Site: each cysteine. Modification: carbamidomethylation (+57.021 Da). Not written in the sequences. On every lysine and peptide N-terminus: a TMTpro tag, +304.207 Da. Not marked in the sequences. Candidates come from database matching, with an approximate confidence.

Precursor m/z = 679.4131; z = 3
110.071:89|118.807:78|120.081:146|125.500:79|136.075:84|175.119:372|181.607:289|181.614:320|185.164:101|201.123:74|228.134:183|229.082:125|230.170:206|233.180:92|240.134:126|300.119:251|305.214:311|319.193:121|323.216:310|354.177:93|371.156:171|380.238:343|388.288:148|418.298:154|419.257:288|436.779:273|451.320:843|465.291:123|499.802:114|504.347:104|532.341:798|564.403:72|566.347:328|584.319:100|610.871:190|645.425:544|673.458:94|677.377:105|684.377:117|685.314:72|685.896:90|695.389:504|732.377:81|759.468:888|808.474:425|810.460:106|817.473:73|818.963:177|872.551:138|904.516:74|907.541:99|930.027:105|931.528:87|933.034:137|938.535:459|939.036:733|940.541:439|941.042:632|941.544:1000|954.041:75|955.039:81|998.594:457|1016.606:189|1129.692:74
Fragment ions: y1 451.320, y2 566.347, y3 695.389, y4 808.474, y5 907.541, b1 419.257, b2 532.341, b3 645.425, b4 759.468, b5 872.551, b7 1016.606, b8 1129.692, y3-H2O 677.377, b7-H2O 998.594, a2 504.347, cleaved tag 305.214
Peptide: NIINLGSLVIEDK, 0.99
Mods: only the fixed ones
Chemical formula: C79[13C]14H160N18[15N]4O27
Cleavages seen: 11 of 12
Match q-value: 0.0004
From protein: Transcription intermediary factor 1-alpha (TRIM24, O15164)
Organism: Homo sapiens
Precursor neutral mass: 2035.217 Da
Cleavage: one end was not made by the enzyme
Residues the ladder does not order: G6-S7

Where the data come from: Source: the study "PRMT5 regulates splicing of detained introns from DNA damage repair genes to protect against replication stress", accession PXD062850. The sample under study is from Homo sapiens. Sample conditions: material: Merkel cell carcinoma cells. For digestion, trypsin was used. The peptide ions were fragmented by HCD; the mass spectrometer was Orbitrap Eclipse.